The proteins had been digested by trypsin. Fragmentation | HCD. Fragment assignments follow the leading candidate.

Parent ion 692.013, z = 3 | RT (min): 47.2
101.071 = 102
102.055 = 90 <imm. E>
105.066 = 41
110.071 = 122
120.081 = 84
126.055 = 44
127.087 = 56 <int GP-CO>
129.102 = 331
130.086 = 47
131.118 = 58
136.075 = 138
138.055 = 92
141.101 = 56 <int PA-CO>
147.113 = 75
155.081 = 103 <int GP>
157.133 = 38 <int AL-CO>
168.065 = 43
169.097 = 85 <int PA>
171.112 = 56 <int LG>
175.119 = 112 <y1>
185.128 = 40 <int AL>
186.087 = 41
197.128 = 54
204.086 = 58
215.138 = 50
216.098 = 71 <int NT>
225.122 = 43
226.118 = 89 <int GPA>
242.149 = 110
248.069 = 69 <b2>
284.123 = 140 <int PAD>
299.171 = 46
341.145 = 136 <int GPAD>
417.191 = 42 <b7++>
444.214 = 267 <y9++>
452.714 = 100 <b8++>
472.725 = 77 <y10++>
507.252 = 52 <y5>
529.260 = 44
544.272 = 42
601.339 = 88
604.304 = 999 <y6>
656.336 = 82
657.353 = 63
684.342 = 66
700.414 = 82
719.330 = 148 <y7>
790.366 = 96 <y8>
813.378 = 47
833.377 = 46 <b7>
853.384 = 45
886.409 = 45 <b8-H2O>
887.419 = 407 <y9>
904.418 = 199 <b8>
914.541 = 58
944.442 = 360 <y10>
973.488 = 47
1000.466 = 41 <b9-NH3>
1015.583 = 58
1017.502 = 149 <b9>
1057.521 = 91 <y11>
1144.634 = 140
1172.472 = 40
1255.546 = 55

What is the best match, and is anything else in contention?
SC(+57.02)LKNTEALLGPADPSASSR
Assignment confidence: 99%
Competing matches: none in contention

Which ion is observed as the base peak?
The peak at m/z 604.304 is assigned to y6, which represents the last 6 residues (PSASSR), charge 1+.

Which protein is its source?
IQ domain-containing protein N (IQCN, Q9H0B3), residues 1154 to 1173.

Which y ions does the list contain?
y1, y5, y6, y7, y8, y9, y10 and y11.